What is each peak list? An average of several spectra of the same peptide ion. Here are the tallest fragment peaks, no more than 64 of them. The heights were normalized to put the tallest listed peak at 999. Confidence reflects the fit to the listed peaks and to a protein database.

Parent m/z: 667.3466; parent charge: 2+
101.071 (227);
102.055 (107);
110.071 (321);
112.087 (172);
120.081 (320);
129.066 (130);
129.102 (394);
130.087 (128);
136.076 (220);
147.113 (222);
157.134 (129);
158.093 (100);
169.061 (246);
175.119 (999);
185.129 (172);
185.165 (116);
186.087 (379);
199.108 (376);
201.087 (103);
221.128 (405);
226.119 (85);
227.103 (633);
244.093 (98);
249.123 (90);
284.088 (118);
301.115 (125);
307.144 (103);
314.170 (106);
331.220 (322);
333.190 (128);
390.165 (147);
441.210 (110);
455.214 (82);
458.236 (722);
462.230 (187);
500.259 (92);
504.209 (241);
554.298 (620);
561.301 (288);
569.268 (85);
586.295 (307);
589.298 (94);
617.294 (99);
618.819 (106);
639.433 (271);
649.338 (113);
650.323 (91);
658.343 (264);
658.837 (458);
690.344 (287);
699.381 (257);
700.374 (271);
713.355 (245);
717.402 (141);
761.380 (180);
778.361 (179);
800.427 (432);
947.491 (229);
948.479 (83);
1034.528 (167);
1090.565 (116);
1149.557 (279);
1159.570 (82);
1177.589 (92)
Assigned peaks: 102.055 [E immonium], 112.087 [R-NH3 immonium], 136.076 [Y immonium], 158.093 [y1-NH3], 175.119 [y1], 199.108 [a2], 227.103 [b2], 331.220 [y2], 390.165 [b3], 500.259 [y4-NH3], 504.209 [b4], 554.298 [y9++], 589.298 [a5], 617.294 [b5], 618.819 [y10++], 658.343 [precursor-H2O++], 658.837 [precursor-NH3++], 700.374 [y6-NH3], 717.402 [y6], 1090.565 [y9-NH3], 1159.570 [b10]
Best match: PEYNISLGERR [99%]
PTMs: none; Monoisotopic mass: 1332.6786 Da; Cleavages seen: 7 of 10; Taxon: Escherichia coli; Order not fixed by the main ion series: S6-E9

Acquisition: The sample was taken from Escherichia coli. Tandem mass spectra were obtained by HCD.